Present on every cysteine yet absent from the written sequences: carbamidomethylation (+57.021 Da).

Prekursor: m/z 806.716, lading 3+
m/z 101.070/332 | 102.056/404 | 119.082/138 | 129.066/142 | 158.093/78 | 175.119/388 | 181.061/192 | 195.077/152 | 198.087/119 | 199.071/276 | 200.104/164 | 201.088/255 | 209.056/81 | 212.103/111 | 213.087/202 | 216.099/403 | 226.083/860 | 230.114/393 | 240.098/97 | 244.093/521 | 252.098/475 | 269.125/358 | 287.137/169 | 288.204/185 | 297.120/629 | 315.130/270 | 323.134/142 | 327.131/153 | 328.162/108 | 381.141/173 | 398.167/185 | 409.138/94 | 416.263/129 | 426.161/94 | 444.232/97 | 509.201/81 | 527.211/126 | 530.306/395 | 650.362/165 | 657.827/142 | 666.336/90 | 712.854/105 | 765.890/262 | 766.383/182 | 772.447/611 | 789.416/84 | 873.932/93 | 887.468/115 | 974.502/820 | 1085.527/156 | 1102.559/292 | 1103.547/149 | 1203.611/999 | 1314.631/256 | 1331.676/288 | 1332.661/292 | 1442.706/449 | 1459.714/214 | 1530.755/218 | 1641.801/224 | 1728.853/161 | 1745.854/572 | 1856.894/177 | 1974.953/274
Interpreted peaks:
y_1+ +R	175.119
y_2+ +I	288.204
y_3+ +Q	416.263
y_4+ +N	530.306
y_6+ +NK	772.447
y_7+ +D	887.468
y_7++	444.232
y_8+ +S	974.502
y_9+ +Q	1102.559
y_10+ +T	1203.611
y_11+ +Q	1331.676
y_11++	666.336
y_12+ +Q	1459.714
y_13+ +A	1530.755
y_13++	765.890
y_15+ +SQ	1745.854
y_17+ +TQ	1974.953
b_2+ +EN	244.093
b_3+ +A	315.130
y_1-NH3+	158.093
y_9-NH3+	1085.527
y_11-NH3+	1314.631
y_11-NH3++	657.827
y_12-NH3+	1442.706
y_14-NH3+	1641.801
y_16-NH3+	1856.894
b_2-H2O+	226.083
b_3-H2O+	297.120
b_4-H2O+	426.161
b_5-H2O+	527.211
a_1+	102.056
a_2+	216.099
a_3+	287.137
internal-QA	200.104
internal-AE	201.088
internal-TQ-H2O	212.103
internal-TQ	230.114
internal-QAQ	328.162
immonium Q	101.070
Top candidate: ENAETQSQAQQTQSDNKNQIR
ID confidence: confident, 99%
Other candidates: none
Calculated monoisotopic mass: 2417.1167 Da
Matched intensity: 74%
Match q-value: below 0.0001
Neutral mass: 2417.126 Da

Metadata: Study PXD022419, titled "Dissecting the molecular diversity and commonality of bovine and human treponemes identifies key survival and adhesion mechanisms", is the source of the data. Sample conditions: material: cell pellet. Protein cleavage by trypsin. For these measurements the instrument was Q Exactive.